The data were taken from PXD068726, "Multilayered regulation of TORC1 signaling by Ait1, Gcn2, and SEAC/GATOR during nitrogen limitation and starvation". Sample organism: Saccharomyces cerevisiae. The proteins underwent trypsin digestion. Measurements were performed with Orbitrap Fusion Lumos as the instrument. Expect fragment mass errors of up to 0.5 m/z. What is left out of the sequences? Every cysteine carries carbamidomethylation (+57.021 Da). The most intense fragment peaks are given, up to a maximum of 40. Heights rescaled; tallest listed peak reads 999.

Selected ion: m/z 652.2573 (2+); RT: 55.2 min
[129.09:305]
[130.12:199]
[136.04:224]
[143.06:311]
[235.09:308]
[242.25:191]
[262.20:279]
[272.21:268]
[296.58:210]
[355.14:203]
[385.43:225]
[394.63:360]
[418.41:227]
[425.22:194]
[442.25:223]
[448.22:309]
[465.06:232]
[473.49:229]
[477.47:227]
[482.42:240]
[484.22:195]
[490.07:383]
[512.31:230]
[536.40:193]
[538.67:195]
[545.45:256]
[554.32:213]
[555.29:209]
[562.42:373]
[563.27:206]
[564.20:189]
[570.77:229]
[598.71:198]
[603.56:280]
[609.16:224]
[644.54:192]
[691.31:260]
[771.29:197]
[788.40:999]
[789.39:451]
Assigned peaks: 788.40 y7 | 789.39 y7 M+1 | 562.42 y5 | 394.63 y7^2 | 448.22 y4 | 235.09 b2 | 603.56 prec-98^2 | 262.20 y2 | 691.31 y6
Sequence: FSS[Phospho]NPENGESR
Probability: 0.90
Other contenders: FS[Phospho]SNPENGESR, probability 0.10
Same sequence; the site is what is uncertain.
Matched intensity: 34% | Bonds covered: 6 of 10 | Taxon: Saccharomyces cerevisiae